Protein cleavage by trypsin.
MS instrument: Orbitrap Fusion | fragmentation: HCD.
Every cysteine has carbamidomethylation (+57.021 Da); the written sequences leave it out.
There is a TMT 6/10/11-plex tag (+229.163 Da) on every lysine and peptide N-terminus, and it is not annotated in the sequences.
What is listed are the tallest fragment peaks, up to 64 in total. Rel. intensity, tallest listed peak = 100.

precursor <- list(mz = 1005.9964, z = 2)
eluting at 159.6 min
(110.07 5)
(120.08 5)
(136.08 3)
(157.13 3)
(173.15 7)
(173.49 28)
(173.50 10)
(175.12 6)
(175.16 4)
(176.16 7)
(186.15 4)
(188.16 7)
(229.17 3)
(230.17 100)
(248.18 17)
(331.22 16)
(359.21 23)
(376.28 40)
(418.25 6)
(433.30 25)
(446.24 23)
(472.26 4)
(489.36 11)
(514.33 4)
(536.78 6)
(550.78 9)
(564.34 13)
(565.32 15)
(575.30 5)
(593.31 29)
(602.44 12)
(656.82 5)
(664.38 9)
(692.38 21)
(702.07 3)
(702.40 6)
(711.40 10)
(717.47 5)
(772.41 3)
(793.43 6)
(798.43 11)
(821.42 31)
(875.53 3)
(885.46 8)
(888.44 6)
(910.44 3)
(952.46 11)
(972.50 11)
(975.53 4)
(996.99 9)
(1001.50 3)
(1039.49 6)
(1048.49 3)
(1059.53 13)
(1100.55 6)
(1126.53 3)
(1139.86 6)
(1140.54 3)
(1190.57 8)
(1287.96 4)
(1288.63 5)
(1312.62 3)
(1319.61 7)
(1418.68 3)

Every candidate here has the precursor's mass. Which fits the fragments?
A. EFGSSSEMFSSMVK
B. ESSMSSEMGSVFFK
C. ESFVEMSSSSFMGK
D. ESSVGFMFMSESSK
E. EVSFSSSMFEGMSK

C fits best. b and y ions that find a matching peak: 2 for A, 3 for B, 19 for C, 3 for D and 4 for E.

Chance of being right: 0.99
Fragment ions:
120.08 immonium F
230.17 whole tag
331.22 a1
359.21 b1
376.28 y1
418.25 a2
433.30 y2
446.24 b2
564.34 y3
565.32 a3
575.30 b3-H2O
593.31 b3
664.38 a4
692.38 b4
711.40 y4
793.43 a5
798.43 y5
821.42 b5
885.46 y6
952.46 b6
972.50 y7
996.99 prec-H2O²⁺
1039.49 b7
1059.53 y8
1126.53 b8
1190.57 y9
1319.61 y10
1418.68 y11